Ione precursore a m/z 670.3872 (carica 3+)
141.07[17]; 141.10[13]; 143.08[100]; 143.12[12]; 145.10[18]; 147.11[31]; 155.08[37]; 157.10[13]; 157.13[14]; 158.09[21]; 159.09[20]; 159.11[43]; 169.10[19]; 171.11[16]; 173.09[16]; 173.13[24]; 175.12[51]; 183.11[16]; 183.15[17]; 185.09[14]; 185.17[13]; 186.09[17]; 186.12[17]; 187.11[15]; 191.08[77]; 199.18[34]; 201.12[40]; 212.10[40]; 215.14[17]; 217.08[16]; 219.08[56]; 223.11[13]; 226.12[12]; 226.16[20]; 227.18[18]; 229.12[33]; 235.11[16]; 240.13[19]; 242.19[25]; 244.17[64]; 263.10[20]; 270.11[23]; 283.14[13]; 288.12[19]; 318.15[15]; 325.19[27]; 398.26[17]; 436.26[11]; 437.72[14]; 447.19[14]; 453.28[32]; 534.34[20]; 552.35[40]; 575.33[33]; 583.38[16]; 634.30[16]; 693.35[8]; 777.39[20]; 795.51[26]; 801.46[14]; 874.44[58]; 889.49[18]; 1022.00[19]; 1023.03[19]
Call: SMVELKIVEGQPNLKVPK (90%)
Mods: none
Monoisotopic mass: 2008.1391 Da
Precursor mass error: +0.3 ppm
Intensity explained: 21%
Backbone bonds with an ion: 7 of 17
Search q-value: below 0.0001
From protein: Polymeric immunoglobulin receptor (PIGR, A0A9L0T780)
Fragment ions:
y1: 147.11
a2: 191.08
b2: 219.08
y2-H2O: 226.16
y2: 244.17
b3: 318.15
y7²⁺: 398.26
b4: 447.19
y7: 795.51
b7: 801.46
Another precursor seems to contribute: ATDFVVPGPGRVEITYTPSDGSQKR (4+), giving b2 173.09, y1 175.12, b3 288.12, y5 575.33, y7 777.39, y8 874.44

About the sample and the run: Sample organism: Equus caballus. Plasma lysed in Na2CO3 with inhibitors, sonicated, urea/thiourea denatured, reduced (DTT), alkylated (iodoacetamide), Lys-C/trypsin digested, lipids precipitated with formic acid, desalted; processed in batches of 12; LC-MS/MS on Orbitrap (Exactive Plus / Exploris 480). The protein sample was treated with trypsin for digestion. Fragmentation was carried out by HCD.